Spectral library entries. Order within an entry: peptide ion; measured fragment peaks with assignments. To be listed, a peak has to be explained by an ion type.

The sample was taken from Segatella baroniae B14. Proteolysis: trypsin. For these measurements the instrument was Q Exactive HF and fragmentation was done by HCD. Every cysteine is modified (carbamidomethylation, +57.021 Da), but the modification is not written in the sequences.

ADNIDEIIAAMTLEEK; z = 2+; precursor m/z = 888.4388
mz = 129.103; rel_int = 5; ann = y1-H2O
mz = 159.077; rel_int = 4; ann = a2
mz = 187.072; rel_int = 14; ann = b2
mz = 200.140; rel_int = 14; ann = internal-NI-CO
mz = 228.135; rel_int = 7; ann = internal-NI
mz = 230.077; rel_int = 10; ann = internal-DN
mz = 245.077; rel_int = 7; ann = internal-DE
mz = 258.145; rel_int = 6; ann = y2-H2O
mz = 273.120; rel_int = 4; ann = a3
mz = 276.156; rel_int = 10; ann = y2
mz = 283.104; rel_int = 4; ann = b3-H2O
mz = 301.115; rel_int = 58; ann = b3
mz = 343.162; rel_int = 9; ann = internal-DNI
mz = 358.161; rel_int = 13; ann = internal-IDE
mz = 386.204; rel_int = 22; ann = a4
mz = 387.189; rel_int = 15; ann = y3-H2O
mz = 405.198; rel_int = 12; ann = y3
mz = 414.199; rel_int = 13; ann = b4
mz = 471.245; rel_int = 7; ann = internal-IDEI
mz = 511.210; rel_int = 4; ann = b5-H2O
mz = 512.200; rel_int = 8; ann = b5-NH3
mz = 518.282; rel_int = 18; ann = y4
mz = 529.225; rel_int = 9; ann = b5
mz = 619.331; rel_int = 29; ann = y5
mz = 630.270; rel_int = 4; ann = a6
mz = 640.256; rel_int = 5; ann = b6-H2O
mz = 641.241; rel_int = 15; ann = b6-NH3
mz = 658.268; rel_int = 21; ann = b6
mz = 743.359; rel_int = 4; ann = a7
mz = 750.371; rel_int = 31; ann = y6
mz = 754.328; rel_int = 12; ann = b7-NH3
mz = 771.352; rel_int = 15; ann = b7
mz = 821.408; rel_int = 49; ann = y7
mz = 884.434; rel_int = 4; ann = b8
mz = 892.446; rel_int = 86; ann = y8
mz = 987.522; rel_int = 4; ann = y9-H2O
mz = 1005.530; rel_int = 100; ann = y9
mz = 1118.614; rel_int = 38; ann = y10
mz = 1229.647; rel_int = 5; ann = y11-H2O
mz = 1247.658; rel_int = 25; ann = y11
mz = 1344.674; rel_int = 6; ann = y12-H2O
mz = 1362.684; rel_int = 68; ann = y12
mz = 1475.769; rel_int = 7; ann = y13
How sure: confident, 99%

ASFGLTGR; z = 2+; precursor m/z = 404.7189
mz = 60.045; rel_int = 4; ann = immonium S
mz = 74.061; rel_int = 5; ann = immonium T
mz = 86.097; rel_int = 18; ann = immonium L/I
mz = 120.081; rel_int = 100; ann = immonium F
mz = 131.081; rel_int = 20; ann = a2
mz = 141.066; rel_int = 2; ann = b2-H2O
mz = 143.118; rel_int = 2; ann = internal-GL-CO
mz = 158.092; rel_int = 4; ann = y1-NH3
mz = 159.076; rel_int = 14; ann = b2
mz = 171.112; rel_int = 2; ann = internal-GL
mz = 175.119; rel_int = 9; ann = y1
mz = 177.102; rel_int = 4; ann = internal-FG-CO
mz = 205.097; rel_int = 8; ann = internal-FG
mz = 207.113; rel_int = 19; ann = internal-SF-CO
mz = 215.114; rel_int = 2; ann = y2-NH3
mz = 232.140; rel_int = 5; ann = y2
mz = 235.108; rel_int = 4; ann = internal-SF
mz = 288.134; rel_int = 4; ann = b3-H2O
mz = 292.129; rel_int = 3; ann = internal-SFG
mz = 316.162; rel_int = 4; ann = y3-NH3
mz = 325.684; rel_int = 5; ann = y6++
mz = 333.188; rel_int = 21; ann = y3
mz = 446.274; rel_int = 17; ann = y4
mz = 503.293; rel_int = 73; ann = y5
mz = 650.362; rel_int = 19; ann = y6
mz = 737.394; rel_int = 4; ann = y7
How sure: confident, 99%

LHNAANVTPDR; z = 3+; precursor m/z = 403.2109
mz = 86.097; rel_int = 14; ann = immonium L/I
mz = 87.056; rel_int = 12; ann = immonium N
mz = 88.040; rel_int = 8; ann = immonium D
mz = 110.072; rel_int = 15; ann = immonium H
mz = 158.093; rel_int = 5; ann = y1-NH3
mz = 175.119; rel_int = 46; ann = y1
mz = 194.103; rel_int = 11; ann = y3++
mz = 223.156; rel_int = 7; ann = a2
mz = 251.150; rel_int = 25; ann = b2
mz = 290.144; rel_int = 9; ann = y2
mz = 365.194; rel_int = 10; ann = b3
mz = 370.174; rel_int = 9; ann = y3-NH3
mz = 387.199; rel_int = 100; ann = y3
mz = 436.230; rel_int = 21; ann = b4
mz = 488.246; rel_int = 45; ann = y4
mz = 507.268; rel_int = 19; ann = b5
mz = 587.315; rel_int = 7; ann = y5
mz = 593.314; rel_int = 5; ann = a6
mz = 604.284; rel_int = 7; ann = b6-NH3
mz = 621.310; rel_int = 38; ann = b6
mz = 703.348; rel_int = 7; ann = b7-NH3
mz = 720.381; rel_int = 14; ann = b7
How sure: confident, 99%